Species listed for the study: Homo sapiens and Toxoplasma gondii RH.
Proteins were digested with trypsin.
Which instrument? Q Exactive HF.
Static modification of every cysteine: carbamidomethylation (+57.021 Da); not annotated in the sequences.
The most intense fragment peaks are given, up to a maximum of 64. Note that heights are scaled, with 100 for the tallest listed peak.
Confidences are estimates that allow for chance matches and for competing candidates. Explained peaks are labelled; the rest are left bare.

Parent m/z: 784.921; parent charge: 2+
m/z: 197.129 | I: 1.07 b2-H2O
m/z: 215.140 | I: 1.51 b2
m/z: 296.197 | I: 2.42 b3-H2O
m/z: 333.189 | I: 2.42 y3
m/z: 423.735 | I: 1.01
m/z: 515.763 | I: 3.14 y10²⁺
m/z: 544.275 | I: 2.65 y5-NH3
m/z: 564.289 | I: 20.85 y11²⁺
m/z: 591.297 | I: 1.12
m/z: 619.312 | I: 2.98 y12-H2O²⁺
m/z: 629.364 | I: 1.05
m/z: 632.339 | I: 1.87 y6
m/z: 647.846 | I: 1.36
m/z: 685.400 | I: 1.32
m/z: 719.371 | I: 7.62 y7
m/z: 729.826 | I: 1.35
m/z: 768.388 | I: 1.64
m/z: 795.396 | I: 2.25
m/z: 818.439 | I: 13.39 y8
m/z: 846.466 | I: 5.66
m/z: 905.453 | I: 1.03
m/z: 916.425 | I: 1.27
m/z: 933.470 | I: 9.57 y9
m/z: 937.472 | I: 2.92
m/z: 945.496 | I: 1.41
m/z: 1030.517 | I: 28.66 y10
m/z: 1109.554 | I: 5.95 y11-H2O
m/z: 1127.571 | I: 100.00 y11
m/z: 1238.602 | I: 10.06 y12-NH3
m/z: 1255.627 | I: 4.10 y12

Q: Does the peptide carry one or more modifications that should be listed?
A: None to report.

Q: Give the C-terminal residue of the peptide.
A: R (arginine).

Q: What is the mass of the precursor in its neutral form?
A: Mass (neutral) 1567.827 Da, computed as (m/z − 1.00728) × 2.

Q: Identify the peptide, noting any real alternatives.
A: LTVQPPDVSALDSAR
Probability correct: 99%
Alternatives: none

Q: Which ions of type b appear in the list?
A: b2.

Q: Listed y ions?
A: y3, y6, y7, y8, y9, y10, y11 and y12.

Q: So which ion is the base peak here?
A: m/z 1127.571 is assigned as y11, that is, the last 11 residues (PPDVSALDSAR), charge 1+.

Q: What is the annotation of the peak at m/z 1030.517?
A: The signal at m/z 1030.517 is annotated y10: the last 10 residues (PDVSALDSAR), charge 1+.